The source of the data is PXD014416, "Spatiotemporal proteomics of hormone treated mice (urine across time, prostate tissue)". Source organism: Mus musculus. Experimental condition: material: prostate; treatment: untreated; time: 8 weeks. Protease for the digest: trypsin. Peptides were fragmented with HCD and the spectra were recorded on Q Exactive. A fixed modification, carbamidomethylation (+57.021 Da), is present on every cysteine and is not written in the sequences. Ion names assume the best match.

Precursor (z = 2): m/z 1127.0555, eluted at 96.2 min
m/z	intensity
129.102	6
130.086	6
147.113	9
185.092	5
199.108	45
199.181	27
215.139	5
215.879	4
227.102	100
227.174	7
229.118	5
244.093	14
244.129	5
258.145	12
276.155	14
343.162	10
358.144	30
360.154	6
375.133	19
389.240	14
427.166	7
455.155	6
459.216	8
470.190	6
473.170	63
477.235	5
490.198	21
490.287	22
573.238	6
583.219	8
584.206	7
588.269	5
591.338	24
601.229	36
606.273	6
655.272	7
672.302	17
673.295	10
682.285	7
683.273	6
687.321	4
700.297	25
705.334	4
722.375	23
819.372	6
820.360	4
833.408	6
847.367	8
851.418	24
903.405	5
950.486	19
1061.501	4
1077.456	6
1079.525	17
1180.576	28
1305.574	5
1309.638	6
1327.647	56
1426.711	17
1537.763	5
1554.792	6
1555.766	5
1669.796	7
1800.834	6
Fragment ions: 129.102 (y1-H2O), 130.086 (y1-NH3), 147.113 (y1), 199.181 (a2), 227.174 (b2), 258.145 (y2-H2O), 276.155 (y2), 343.162 (internal DQV), 358.144 (internal PEM), 375.133 (internal MDQ), 389.240 (y3), 473.170 (internal PEMD), 477.235 (internal VFTE), 490.287 (y4), 591.338 (y5), 601.229 (internal PEMDQ), 700.297 (internal PEMDQV), 722.375 (y6), 833.408 (y7-H2O), 851.418 (y7), 950.486 (y8), 1079.525 (y9), 1180.576 (y10), 1309.638 (y11-H2O), 1327.647 (y11), 1426.711 (y12), 1669.796 (y14), 1800.834 (y15)
Top hit: LIPEMDQVFTEVEMTTLEK 0.99
Modified residues: none
Calculated mass: 2252.0956 Da
Bonds covered: 15 of 18
Organism: Mus musculus
Order not shown by the fragments: P3-E4, D6-Q7